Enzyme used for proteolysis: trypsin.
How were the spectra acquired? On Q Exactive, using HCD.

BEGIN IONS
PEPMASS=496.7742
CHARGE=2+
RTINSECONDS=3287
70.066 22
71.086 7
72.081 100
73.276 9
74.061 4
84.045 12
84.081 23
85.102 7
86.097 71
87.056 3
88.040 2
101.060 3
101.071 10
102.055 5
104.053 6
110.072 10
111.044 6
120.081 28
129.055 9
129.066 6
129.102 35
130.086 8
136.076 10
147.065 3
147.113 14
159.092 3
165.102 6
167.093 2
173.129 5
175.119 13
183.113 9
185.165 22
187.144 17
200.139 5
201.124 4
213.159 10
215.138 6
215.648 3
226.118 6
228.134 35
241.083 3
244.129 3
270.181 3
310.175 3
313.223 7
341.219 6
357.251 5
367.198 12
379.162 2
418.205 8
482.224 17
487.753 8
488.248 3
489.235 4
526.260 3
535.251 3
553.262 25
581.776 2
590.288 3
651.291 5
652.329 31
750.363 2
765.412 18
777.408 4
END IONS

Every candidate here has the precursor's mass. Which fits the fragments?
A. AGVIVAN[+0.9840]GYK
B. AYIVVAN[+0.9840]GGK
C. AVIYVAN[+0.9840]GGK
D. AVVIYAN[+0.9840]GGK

A, AGVIVAN[+0.9840]GYK. Looking at matched b and y ions, we get 10 for A, 1 for B, 1 for C and 2 for D.

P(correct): 99%
Fragment matches: y1 at 147.113 | y2 at 310.175 | y3 at 367.198 | y4 at 482.224 | y5 at 553.262 | y6 at 652.329 | y7 at 765.412 | b2 at 129.066 | b3 at 228.134 | b4 at 341.219 | y1-H2O at 129.102 | y1-NH3 at 130.086 | a2 at 101.071 | a3 at 200.139 | a4 at 313.223 | internal VI-CO at 185.165 | internal VI at 213.159 | internal GVI at 270.181 | imm(V) at 72.081 | imm(K-NH3) at 84.081 | imm(L/I) at 86.097 | imm(Y) at 136.076